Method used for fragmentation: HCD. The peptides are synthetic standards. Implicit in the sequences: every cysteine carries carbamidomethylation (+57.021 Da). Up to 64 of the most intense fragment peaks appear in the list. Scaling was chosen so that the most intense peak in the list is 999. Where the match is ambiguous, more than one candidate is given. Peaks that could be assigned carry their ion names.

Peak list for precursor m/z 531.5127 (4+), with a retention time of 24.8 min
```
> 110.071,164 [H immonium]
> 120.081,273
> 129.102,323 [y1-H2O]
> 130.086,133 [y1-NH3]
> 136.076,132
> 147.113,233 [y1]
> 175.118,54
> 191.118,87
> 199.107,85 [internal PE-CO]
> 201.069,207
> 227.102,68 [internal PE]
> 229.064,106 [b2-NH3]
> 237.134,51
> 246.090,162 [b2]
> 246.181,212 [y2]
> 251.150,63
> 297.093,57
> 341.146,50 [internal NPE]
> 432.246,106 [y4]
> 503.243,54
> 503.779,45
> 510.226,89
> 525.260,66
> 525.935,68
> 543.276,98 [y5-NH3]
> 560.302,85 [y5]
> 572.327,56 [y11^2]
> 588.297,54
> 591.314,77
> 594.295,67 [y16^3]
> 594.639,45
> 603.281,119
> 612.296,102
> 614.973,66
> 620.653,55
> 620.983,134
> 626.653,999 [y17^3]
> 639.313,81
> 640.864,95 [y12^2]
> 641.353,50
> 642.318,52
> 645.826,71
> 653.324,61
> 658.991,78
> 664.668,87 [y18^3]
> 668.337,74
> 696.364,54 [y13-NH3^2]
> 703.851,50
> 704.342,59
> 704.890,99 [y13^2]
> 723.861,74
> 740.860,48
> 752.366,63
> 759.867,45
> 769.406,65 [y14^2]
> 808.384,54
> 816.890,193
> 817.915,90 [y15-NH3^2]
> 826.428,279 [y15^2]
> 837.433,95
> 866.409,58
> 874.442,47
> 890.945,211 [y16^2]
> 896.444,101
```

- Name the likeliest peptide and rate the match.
    MNPENEQHRLGSGLQGEVK (prob. 99%)

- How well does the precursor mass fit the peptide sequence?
  The expected m/z is 531.5129, making the error -0.4 ppm.

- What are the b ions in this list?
  b2.